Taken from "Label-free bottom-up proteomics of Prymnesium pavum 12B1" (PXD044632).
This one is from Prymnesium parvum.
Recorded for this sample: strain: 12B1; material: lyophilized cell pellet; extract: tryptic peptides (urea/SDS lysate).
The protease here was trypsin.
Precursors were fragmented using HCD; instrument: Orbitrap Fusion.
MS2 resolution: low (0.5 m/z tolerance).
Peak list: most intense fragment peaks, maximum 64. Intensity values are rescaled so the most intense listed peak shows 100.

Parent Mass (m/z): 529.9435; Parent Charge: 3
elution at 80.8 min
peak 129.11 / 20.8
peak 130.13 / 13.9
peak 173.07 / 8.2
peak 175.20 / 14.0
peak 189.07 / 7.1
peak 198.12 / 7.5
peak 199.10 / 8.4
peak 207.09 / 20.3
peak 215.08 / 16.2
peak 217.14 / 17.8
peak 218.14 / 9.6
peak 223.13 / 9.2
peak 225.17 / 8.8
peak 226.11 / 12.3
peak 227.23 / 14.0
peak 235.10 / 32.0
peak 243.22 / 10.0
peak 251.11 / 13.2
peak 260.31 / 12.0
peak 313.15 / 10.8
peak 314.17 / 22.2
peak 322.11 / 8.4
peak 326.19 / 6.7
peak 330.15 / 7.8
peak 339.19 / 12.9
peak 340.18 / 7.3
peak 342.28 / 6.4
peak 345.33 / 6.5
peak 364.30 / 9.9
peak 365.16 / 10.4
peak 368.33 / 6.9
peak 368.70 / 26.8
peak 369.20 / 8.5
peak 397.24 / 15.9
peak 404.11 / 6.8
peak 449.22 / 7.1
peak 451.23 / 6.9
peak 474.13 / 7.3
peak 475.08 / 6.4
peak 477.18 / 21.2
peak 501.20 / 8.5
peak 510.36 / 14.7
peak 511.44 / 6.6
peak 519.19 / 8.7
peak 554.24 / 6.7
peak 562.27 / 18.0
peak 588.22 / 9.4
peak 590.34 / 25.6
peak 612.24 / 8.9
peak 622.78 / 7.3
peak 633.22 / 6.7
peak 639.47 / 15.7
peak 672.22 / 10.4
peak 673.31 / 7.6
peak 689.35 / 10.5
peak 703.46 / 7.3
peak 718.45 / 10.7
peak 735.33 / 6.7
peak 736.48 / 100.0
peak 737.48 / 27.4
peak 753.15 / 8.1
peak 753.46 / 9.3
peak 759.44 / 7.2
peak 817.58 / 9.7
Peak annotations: 736.48 y6, 235.10 b2, 737.48 y6 M+1, 129.11 y1-H2O, 207.09 a2, 217.14 b2-H2O, 397.24 y3, 639.47 y5, 510.36 y4, 260.31 y2, 718.45 y6-H2O, 243.22 y2-NH3, 753.46 b7, 322.11 b3, 451.23 b4-H2O, 735.33 b7-H2O, 511.44 y4 M+1
Proposed peptide: FSSM[Oxidation]LNGVPELHLK
Estimated probability: 99%
Modified residues: oxidation on M4; Precursor error: -2.5 ppm; Intensity explained: 40%; Bond coverage: 8 of 13; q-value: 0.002; Organism: Prymnesium parvum; Precursor neutral mass: 1586.809 Da; Order not shown by the fragments: F1-S2, M4-G7, L13-K14